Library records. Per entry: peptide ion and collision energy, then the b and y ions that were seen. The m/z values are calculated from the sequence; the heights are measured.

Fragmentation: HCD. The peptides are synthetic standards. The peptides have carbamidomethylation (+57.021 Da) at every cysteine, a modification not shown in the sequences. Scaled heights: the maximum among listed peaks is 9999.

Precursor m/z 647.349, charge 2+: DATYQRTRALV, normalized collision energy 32
(187.07, 600) b2
(288.12, 800) b3
(422.26, 200) y7²⁺
(451.18, 200) b4
(458.31, 500) y4
(503.79, 400) y8²⁺
(554.32, 400) y9²⁺
(559.36, 900) y5
(589.84, 9999) y10²⁺
(735.34, 300) b6
(836.39, 200) b7

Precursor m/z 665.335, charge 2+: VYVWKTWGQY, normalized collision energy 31
(182.08, 2300) y1
(263.14, 9999) b2
(310.14, 700) y2
(362.21, 6201) b3
(367.16, 1899) y3
(484.73, 700) y7²⁺
(534.27, 1100) y8²⁺
(548.29, 1000) b4
(553.24, 2400) y4
(574.80, 200) b9²⁺
(615.80, 3200) y9²⁺
(654.29, 1899) y5
(676.38, 500) b5
(777.43, 300) b6
(782.38, 2700) y6
(963.51, 300) b7
(968.46, 3701) y7
(1020.53, 100) b8
(1067.53, 6401) y8
(1148.59, 1500) b9
(1230.59, 1100) y9

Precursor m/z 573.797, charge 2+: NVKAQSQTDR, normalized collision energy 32
(175.12, 1899) y1
(214.12, 1700) b2
(342.21, 400) b3
(391.19, 400) y3
(413.25, 1000) b4
(467.24, 8197) y8²⁺
(516.78, 1500) y9²⁺
(519.25, 700) y4
(541.31, 400) b5
(606.28, 2900) y5
(734.34, 3501) y6
(805.38, 9999) y7
(933.47, 5698) y8
(972.47, 300) b9

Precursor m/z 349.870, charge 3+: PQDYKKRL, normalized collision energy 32
(132.10, 200) y1
(226.12, 1999) b2
(272.70, 1000) y4²⁺
(288.20, 2099) y2
(341.15, 5400) b3
(354.23, 2700) y5²⁺
(411.75, 400) y6²⁺
(416.30, 9999) y3
(458.75, 900) b7²⁺
(475.77, 400) y7²⁺
(504.21, 300) b4
(544.39, 5200) y4
(707.46, 1899) y5
(822.48, 800) y6

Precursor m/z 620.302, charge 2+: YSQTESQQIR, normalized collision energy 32
(175.12, 1899) y1
(251.10, 1300) b2
(288.20, 1100) y2
(379.16, 400) b3
(416.26, 1500) y3
(480.21, 400) b4
(495.25, 200) y8²⁺
(544.32, 1400) y4
(631.35, 6401) y5
(760.39, 5297) y6
(861.44, 9999) y7
(989.50, 2600) y8
(1076.53, 2400) y9

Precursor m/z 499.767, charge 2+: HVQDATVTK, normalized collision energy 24
(147.11, 2199) y1
(237.13, 8700) b2
(248.16, 6801) y2
(480.22, 2099) b4
(519.31, 3000) y5
(634.34, 1999) y6
(652.30, 2600) b6
(751.37, 2600) b7
(762.40, 9999) y7
(852.42, 1999) b8
(861.47, 7699) y8

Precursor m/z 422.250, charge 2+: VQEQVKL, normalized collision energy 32
(132.10, 2800) y1
(228.13, 5698) b2
(260.20, 9999) y2
(357.18, 2300) b3
(359.27, 3100) y3
(485.24, 1899) b4
(487.32, 1100) y4
(616.37, 6699) y5
(744.43, 4099) y6

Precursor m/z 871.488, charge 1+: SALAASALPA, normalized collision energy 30
(159.08, 714) b2
(187.11, 4047) y2
(272.16, 4523) b3
(300.19, 1428) y3
(343.20, 7143) b4
(414.23, 7382) b5
(501.27, 5952) b6
(572.30, 9999) b7
(685.39, 1666) b8

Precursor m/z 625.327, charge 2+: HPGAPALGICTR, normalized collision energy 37
(175.12, 1300) y1
(235.12, 9999) b2
(276.17, 400) y2
(292.14, 600) b3
(363.18, 800) b4
(436.20, 500) y3
(444.24, 1500) y8²⁺
(479.76, 200) y9²⁺
(549.28, 300) y4
(556.80, 900) y11²⁺
(606.30, 2700) y5
(701.37, 200) b8
(719.39, 2300) y6
(790.42, 2099) y7
(887.48, 9701) y8
(958.51, 4299) y9
(1015.54, 8300) y10
(1112.59, 5600) y11

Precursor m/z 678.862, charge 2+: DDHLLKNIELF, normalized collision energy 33
(166.09, 6298) y1
(231.06, 200) b2
(279.17, 5600) y2
(361.70, 300) b6²⁺
(368.12, 9999) b3
(408.21, 300) y3
(418.72, 1899) b7²⁺
(475.26, 1899) b8²⁺
(481.20, 7201) b4
(495.31, 300) y8²⁺
(539.78, 2900) b9²⁺
(563.83, 600) y9²⁺
(594.29, 4699) b5
(596.32, 1600) b10²⁺
(621.35, 100) y10²⁺
(722.38, 900) b6
(763.43, 400) y6
(836.43, 1200) b7
(876.52, 600) y7
(949.51, 1000) b8
(989.60, 300) y8
(1078.55, 1999) b9
(1191.64, 300) b10